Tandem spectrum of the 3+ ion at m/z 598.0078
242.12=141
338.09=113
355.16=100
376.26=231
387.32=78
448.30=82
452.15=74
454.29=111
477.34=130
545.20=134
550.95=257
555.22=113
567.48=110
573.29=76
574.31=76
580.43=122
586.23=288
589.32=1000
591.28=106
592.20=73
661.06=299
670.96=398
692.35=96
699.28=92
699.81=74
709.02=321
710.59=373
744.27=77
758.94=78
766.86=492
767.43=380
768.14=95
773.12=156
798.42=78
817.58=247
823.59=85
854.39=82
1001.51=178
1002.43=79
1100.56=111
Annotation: 242.12 (b2); 338.09 (b3-NH3); 355.16 (b3); 376.26 (y1); 454.29 (b4); 477.34 (y2); 550.95 (b10 2+); 573.29 (y3-H2O); 574.31 (y3-NH3); 591.28 (y3); 661.06 (y10-H2O 2+); 692.35 (y4); 699.81 (b13-H2O 2+); 709.02 (b13 2+); 710.59 (y11-H2O 2+); 766.86 (y12-H2O 2+); 854.39 (b8); 1001.51 (b9); 1002.43 (b9 isotope); 1100.56 (b10)
Best match: IQLVGDDLFVTNTK(tmt)
Est. probability: 99%
Mods: a TMT 6/10/11-plex tag on K14 | Calculated mass: 1790.9981 Da | Share of listed intensity explained: 48% | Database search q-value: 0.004 | Protein match: Enolase (eno, P0A6Q1) | Position in protein: 312-325 | Organism: Escherichia coli | Observed mass: 1791.002 Da | Order taken from the database: I1-Q2, G5-L8

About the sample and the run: The sample originates from Escherichia coli. Sample details: strain: DH5-alpha; material: cell lysate digest; medium: LB broth. Enzyme used for proteolysis: trypsin. Which instrument and fragmentation? Orbitrap Fusion and CID. Fragment m/z values are accurate only to about 0.5.